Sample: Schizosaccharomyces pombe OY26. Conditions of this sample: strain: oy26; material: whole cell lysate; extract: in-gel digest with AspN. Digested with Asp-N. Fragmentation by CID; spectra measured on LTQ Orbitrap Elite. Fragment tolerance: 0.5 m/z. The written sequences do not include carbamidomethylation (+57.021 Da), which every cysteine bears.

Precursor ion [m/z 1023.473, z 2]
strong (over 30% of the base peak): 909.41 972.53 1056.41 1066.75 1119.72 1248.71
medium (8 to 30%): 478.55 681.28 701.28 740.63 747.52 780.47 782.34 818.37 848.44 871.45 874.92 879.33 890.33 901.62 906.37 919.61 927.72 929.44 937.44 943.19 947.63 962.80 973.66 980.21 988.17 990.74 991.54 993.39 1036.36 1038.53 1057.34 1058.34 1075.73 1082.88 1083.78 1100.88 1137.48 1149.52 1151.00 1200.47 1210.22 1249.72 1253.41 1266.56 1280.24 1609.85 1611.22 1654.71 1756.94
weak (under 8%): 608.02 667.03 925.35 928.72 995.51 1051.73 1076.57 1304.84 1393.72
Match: DLYECVEFPDDLLFVAT
Reliability: 0.90
Mods: only the fixed ones; Intensity explained: 25%; Bonds covered: 7 of 16; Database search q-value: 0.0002; Protein match: Phosphoribosylaminoimidazole-succinocarboxamide synthase (ade7, Q9UUB4); Species: Schizosaccharomyces pombe; Observed mass: 2044.931 Da; Residues whose order the peaks leave open: D1-Y3, E4-C5, P9-L13, V15-T17
Assignments: b5 681.28, b6 780.47, b7 909.41, y9 990.74, y9 isotope 991.54, b8-H2O 1038.53, b8 1056.41, b8 isotope 1057.34, y10 1137.48, y11 1266.56, b13 1609.85, y14 1654.71, b14 1756.94